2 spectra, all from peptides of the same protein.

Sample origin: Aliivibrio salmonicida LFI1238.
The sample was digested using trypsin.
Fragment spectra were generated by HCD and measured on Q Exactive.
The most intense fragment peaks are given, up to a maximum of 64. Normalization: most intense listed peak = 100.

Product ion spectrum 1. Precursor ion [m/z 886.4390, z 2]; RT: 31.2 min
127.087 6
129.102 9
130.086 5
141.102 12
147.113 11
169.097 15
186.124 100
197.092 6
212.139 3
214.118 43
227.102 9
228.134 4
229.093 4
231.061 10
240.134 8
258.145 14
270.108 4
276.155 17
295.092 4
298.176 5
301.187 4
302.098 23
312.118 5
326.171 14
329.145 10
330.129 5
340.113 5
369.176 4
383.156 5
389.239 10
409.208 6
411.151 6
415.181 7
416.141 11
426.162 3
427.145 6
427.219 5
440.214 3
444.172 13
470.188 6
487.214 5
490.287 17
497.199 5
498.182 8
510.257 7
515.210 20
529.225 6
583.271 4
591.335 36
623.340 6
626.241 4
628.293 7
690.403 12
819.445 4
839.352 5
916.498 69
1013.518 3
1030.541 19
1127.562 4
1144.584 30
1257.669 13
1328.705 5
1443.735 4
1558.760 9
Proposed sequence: NVDDALNNPEVTTIEK
Chance of being right: 0.99
Explained peaks: y1 +K 147.113 | y2 +E 276.155 | y3 +I 389.239 | y4 +T 490.287 | y5 +T 591.335 | y6 +V 690.403 | y7 +E 819.445 | y8 +P 916.498 | y9 +N 1030.541 | y10 +N 1144.584 | y11 +L 1257.669 | y12 +A 1328.705 | y13 +D 1443.735 | y14 +D 1558.760 | b2 +NV 214.118 | b3 +D 329.145 | b4 +D 444.172 | b5 +A 515.210 | b6 +L 628.293 | y1-H2O 129.102 | y1-NH3 130.086 | y2-H2O 258.145 | y9-NH3 1013.518 | y10-NH3 1127.562 | b2-NH3 197.092 | b3-NH3 312.118 | b4-H2O 426.162 | b4-NH3 427.145 | b5-H2O 497.199 | b5-NH3 498.182 | b8-NH3 839.352 | a2 186.124 | a5 487.214 | int. PE 227.102 | int. LN 228.134 | int. NN 229.093 | int. DD 231.061 | int. DDA 302.098 | int. PEV 326.171 | int. VDD 330.129 | int. DDAL 415.181 | int. PEVT 427.219 | int. NPEV 440.214

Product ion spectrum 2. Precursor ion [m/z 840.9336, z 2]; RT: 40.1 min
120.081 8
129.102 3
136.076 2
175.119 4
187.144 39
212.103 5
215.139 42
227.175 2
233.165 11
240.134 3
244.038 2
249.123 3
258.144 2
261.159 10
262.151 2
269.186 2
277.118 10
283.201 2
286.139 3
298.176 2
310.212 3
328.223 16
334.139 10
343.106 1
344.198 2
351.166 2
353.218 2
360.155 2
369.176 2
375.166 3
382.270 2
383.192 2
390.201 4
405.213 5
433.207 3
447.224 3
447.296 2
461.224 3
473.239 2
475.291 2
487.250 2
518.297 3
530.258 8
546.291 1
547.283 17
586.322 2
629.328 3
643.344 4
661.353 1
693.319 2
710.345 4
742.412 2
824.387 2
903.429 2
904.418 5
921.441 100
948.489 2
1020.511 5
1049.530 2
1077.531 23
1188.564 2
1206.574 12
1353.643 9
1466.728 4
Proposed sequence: TILFEGVPNYPSTSR
Chance of being right: 0.99
Explained peaks: y1 +R 175.119 | y2 +S 262.151 | y5 +PST 547.283 | y6 +Y 710.345 | y7 +N 824.387 | y8 +P 921.441 | y8++ 461.224 | y9 +V 1020.511 | y10 +G 1077.531 | y11 +E 1206.574 | y12 +F 1353.643 | y13 +L 1466.728 | b2 +TI 215.139 | b3 +L 328.223 | b4 +F 475.291 | b6 +EG 661.353 | y4-NH3 433.207 | y5-NH3 530.258 | y6-NH3 693.319 | y8-H2O 903.429 | y8-NH3 904.418 | y11-H2O 1188.564 | b3-H2O 310.212 | b5-H2O 586.322 | b6-H2O 643.344 | b7-H2O 742.412 | a2 187.144 | a4 447.296 | int. PN 212.103 | int. IL 227.175 | int. LF-CO 233.165 | int. FE-CO 249.123 | int. LF 261.159 | int. FE 277.118 | int. EGV 286.139 | int. FEG 334.139 | int. PNY 375.166 | int. EGVP 383.192 | int. LFE 390.201 | int. LFEG 447.224 | imm(F) 120.081 | imm(Y) 136.076

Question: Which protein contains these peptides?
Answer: Acetyl-coenzyme A synthetase (acs, B6EN99).

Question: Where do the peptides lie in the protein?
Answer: NVDDALNNPEVTTIEK (201-216), TILFEGVPNYPSTSR (327-341).

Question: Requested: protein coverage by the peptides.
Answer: 5% coverage, from 31 of 649 residues.